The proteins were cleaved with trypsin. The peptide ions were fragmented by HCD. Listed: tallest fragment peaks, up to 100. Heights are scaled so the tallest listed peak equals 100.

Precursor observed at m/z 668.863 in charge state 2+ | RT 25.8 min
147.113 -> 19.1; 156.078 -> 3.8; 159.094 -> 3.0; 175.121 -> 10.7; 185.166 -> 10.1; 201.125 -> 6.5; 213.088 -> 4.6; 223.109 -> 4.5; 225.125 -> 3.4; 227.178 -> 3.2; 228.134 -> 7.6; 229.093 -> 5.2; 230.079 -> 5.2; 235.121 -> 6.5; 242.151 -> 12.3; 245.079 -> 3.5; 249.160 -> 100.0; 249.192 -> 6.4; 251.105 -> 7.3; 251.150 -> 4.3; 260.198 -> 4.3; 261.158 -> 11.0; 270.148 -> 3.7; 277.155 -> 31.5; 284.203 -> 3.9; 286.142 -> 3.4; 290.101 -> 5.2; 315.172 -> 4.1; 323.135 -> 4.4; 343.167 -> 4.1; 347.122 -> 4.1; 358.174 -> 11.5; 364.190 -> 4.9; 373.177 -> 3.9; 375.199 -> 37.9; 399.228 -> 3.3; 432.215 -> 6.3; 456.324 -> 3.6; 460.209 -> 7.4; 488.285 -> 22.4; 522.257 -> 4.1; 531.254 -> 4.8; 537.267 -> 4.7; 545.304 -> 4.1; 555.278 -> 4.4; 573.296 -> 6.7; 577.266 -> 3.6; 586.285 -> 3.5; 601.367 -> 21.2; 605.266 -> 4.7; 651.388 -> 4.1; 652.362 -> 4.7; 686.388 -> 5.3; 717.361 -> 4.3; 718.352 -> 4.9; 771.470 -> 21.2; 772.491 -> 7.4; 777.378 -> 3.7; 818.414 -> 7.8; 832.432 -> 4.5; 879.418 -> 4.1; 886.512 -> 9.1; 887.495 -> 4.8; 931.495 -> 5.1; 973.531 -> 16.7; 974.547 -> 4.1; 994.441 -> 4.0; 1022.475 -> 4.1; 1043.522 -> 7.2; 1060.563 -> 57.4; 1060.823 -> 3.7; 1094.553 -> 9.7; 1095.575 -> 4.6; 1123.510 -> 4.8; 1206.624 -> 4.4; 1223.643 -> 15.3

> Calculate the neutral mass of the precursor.
Neutral mass = 2 × (m/z − 1.00728) = 1335.711 Da.

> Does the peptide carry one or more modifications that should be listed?
Negative.

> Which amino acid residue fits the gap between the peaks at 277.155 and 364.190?
Taking the difference yields 87.035, in agreement with serine (S), residue mass 87.032.

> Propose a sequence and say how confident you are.
IYSSDGILINNK, probability 99%

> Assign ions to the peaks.
y1 (147.113), internal YS-CO (223.109), internal IL (227.178), internal IN (228.134), internal NN (229.093), a2 (249.160), internal YS (251.105), y2 (261.158), b2 (277.155), internal DGI (286.142), internal SSD (290.101), internal SSDG (347.122), y3-NH3 (358.174), b3 (364.190), y3 (375.199), y4 (488.285), y5 (601.367), b6-H2O (605.266), b7-H2O (718.352), y7 (771.470), y8 (886.512), y9 (973.531), y10 (1060.563), y11 (1223.643)

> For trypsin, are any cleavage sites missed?
Count: 0.